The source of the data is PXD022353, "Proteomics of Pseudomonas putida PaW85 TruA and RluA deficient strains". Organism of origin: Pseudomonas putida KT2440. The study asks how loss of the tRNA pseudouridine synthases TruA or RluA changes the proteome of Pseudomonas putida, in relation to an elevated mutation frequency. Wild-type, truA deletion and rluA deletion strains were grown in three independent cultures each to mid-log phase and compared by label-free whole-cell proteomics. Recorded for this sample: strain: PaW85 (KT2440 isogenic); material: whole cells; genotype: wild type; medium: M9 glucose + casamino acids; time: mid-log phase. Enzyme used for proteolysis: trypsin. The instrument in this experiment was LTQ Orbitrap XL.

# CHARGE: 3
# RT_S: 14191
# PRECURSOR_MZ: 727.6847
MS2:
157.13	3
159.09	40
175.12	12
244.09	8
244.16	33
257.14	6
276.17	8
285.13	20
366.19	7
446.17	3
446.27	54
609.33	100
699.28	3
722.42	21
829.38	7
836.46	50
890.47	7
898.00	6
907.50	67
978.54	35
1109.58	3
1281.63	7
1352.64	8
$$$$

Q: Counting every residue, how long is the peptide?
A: 21 residues.

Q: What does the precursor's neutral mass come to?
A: The expression (m/z − 1.00728) × 3 evaluates to 2180.032 Da.

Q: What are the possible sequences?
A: GEWNSAAIAGDMAANLYGLTR 99%

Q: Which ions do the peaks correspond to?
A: 609.33 = y5 | 907.50 = y8 | 446.27 = y4 | 836.46 = y7 | 159.09 = W immonium | 978.54 = y9 | 722.42 = y6 | 175.12 = y1 | 244.09 = int(AGD) | 276.17 = y2 | 890.47 = y8-17 | 1281.63 = y12 | 829.38 = b8 | 699.28 = b7-17 | 1109.58 = y10